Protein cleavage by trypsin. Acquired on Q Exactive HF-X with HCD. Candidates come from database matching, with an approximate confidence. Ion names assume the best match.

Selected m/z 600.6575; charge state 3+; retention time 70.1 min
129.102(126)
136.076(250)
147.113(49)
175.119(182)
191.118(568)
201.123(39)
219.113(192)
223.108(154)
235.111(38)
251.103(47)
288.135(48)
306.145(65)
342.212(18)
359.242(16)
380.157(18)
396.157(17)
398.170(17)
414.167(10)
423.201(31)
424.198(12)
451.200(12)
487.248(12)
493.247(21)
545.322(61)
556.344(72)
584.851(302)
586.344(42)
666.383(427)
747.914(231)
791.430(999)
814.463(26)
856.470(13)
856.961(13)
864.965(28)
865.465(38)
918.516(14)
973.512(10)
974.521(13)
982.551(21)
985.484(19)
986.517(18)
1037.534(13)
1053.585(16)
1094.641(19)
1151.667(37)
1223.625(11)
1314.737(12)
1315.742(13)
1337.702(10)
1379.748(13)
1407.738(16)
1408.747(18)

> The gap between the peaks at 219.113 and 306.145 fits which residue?
Gap of 87.032 observed, consistent with residue mass 87.032 for serine (S).

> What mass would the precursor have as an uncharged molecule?
Applying (m/z − 1.00728) × 3 yields 1798.951 Da.

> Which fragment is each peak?
136.076 = imm. Y, 175.119 = y1, 191.118 = a2, 201.123 = int. TV, 219.113 = b2, 223.108 = int. SY-CO, 251.103 = int. SY, 288.135 = b3-H2O, 306.145 = b3, 342.212 = y3-NH3, 359.242 = y3, 396.157 = int. SYY-H2O, 398.170 = int. FSY, 414.167 = int. SYY, 451.200 = b4-H2O, 545.322 = y4, 556.344 = y9++, 584.851 = y10++, 666.383 = y11++, 747.914 = y12++, 791.430 = y13++, 864.965 = y14++, 865.465 = y14++ isotope, 1094.641 = y9-NH3, 1151.667 = y10-NH3, 1314.737 = y11-NH3, 1315.742 = y11-NH3 isotope

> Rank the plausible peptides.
{"AFSYYGPLRTVWIAR": 0.99}

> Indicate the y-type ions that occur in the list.
y1, y3, y4, y9, y10, y11, y12, y13 and y14.

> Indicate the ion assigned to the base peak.
At m/z 791.430: y13++, corresponding to the last 13 residues (SYYGPLRTVWIAR), charge 2+.

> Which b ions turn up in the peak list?
b2 and b3.

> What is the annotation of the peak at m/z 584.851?
The peak at m/z 584.851 belongs to y10++, i.e. the last 10 residues (GPLRTVWIAR), charge 2+.